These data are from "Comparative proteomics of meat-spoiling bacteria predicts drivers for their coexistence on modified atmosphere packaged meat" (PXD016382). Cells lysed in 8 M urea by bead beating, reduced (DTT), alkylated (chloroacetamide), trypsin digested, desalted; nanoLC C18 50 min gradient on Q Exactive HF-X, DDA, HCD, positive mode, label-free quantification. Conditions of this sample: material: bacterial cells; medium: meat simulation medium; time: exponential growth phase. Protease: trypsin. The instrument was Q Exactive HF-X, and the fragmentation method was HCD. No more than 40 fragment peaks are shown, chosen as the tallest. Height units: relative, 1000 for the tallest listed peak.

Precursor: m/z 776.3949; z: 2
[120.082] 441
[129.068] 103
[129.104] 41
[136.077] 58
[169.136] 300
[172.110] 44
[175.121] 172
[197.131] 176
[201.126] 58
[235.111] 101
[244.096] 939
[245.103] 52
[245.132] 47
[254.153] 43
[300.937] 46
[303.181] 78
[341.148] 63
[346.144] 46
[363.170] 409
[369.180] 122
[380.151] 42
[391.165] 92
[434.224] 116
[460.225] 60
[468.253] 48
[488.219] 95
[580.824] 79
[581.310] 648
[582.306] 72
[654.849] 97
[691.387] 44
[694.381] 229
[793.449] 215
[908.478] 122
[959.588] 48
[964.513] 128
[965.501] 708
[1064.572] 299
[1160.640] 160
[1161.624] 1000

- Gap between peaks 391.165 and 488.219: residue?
  Observed 97.054, residue mass 97.053, matched to proline (P).

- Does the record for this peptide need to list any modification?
  Yes - deamidation on N8.

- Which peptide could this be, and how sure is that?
  AGDFPVGN[Deamidated]VIFMQR (confidence 0.99)

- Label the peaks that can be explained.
  175.121 [y1+], 303.181 [y2+], 434.224 [y3+], 694.381 [y5+], 793.449 [y6+], 908.478 [y7+], 965.501 [y8+], 1064.572 [y9+], 1161.624 [y10+], 581.310 [y10++], 654.849 [y11++], 129.068 [b2+], 244.096 [b3+], 391.165 [b4+], 488.219 [b5+], 363.170 [a4+], 460.225 [a5+], 169.136 [PV-CO internal], 197.131 [PV internal], 245.132 [FP internal], 254.153 [PVG internal], 369.180 [PVGN[Deamidated] internal], 468.253 [PVGN[Deamidated]V internal], 120.082 [imm(F)]